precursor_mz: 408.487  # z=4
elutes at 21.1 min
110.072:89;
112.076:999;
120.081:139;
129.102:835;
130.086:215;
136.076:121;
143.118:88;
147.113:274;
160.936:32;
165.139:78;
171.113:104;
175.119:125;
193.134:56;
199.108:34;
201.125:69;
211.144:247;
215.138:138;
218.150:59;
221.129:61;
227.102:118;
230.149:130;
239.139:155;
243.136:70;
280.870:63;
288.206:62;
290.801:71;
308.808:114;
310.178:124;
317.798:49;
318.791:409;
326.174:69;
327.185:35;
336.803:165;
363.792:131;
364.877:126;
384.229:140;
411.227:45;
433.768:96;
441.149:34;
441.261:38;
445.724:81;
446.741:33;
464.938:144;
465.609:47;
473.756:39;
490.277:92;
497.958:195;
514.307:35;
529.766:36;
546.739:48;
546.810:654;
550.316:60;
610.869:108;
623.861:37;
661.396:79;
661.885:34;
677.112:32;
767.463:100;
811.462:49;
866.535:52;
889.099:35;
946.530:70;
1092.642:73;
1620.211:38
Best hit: [+42.0106]-PVATKPEVPRPQAAK
How sure: 99%
PTMs: acetylation on the N-terminus; Chemical formula: C73H123N21O21; Cleavages seen: 10 of 14; Stretches of unproven order: P6-E7, P9-R10, P11-A13
Identified fragments:
110.072:89 = ?;
112.076:999 = a1;
120.081:139 = ?;
129.102:835 = y1-H2O;
130.086:215 = y1-NH3;
136.076:121 = ?;
143.118:88 = int. VA-CO;
147.113:274 = y1;
160.936:32 = ?;
165.139:78 = ?;
171.113:104 = int. VA;
175.119:125 = ?;
193.134:56 = ?;
199.108:34 = int. PE-CO;
201.125:69 = y2-NH3;
211.144:247 = a2;
215.138:138 = ?;
218.150:59 = y2;
221.129:61 = b2-H2O;
227.102:118 = int. PE;
230.149:130 = int. TK;
239.139:155 = b2;
243.136:70 = ?;
280.870:63 = ?;
288.206:62 = ?;
290.801:71 = ?;
308.808:114 = ?;
310.178:124 = b3;
317.798:49 = ?;
318.791:409 = ?;
326.174:69 = int. PEV;
327.185:35 = y6-NH3++;
336.803:165 = ?;
363.792:131 = ?;
364.877:126 = y10+++;
384.229:140 = y7++;
411.227:45 = b4;
433.768:96 = y8++;
441.149:34 = ?;
441.261:38 = y12+++;
445.724:81 = ?;
446.741:33 = ?;
464.938:144 = y13+++;
465.609:47 = ?;
473.756:39 = ?;
490.277:92 = ?;
497.958:195 = y14+++;
514.307:35 = y5;
529.766:36 = ?;
546.739:48 = ?;
546.810:654 = y10++;
550.316:60 = b10-H2O++;
610.869:108 = y11++;
623.861:37 = ?;
661.396:79 = y12++;
661.885:34 = ?;
677.112:32 = ?;
767.463:100 = y7;
811.462:49 = ?;
866.535:52 = y8;
889.099:35 = ?;
946.530:70 = ?;
1092.642:73 = ?;
1620.211:38 = ?

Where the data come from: Sample organism: Homo sapiens. Proteins were proteolysed with trypsin. Fragmentation was done with HCD.